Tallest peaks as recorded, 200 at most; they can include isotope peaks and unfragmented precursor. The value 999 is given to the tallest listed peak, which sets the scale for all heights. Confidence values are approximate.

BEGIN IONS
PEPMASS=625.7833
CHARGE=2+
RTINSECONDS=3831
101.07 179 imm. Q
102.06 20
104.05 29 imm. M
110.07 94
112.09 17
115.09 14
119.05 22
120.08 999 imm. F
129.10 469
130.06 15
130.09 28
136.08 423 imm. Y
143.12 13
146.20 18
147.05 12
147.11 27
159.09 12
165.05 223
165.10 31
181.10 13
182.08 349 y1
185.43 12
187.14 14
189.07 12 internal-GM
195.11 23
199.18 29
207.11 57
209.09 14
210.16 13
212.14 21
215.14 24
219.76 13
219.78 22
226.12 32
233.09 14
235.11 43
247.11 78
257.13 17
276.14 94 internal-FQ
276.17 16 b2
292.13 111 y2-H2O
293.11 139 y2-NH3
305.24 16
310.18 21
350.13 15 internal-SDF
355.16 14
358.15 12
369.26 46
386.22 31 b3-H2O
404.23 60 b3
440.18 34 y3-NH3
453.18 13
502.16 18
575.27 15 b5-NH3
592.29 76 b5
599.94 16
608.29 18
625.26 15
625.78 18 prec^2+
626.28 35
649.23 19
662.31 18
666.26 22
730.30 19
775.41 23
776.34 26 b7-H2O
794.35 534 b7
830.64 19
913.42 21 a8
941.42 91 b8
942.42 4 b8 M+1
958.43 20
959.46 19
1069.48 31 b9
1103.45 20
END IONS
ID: KFQGMSDFQY
Confidence: 0.99
Modifications: none
Calculated mass: 1249.5438 Da
Share of listed intensity explained: 64%
Source protein: General transcription factor 3C polypeptide 5 (GTF3C5, Q9Y5Q8)
Taxon: Homo sapiens
Neutral mass: 1249.552 Da
Residues whose order the peaks leave open: K1-F2, G4-M5, S6-D7

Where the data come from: In terms of species, the sample is from Homo sapiens. Prep note: protease digestion skipped. Run on orbitrap.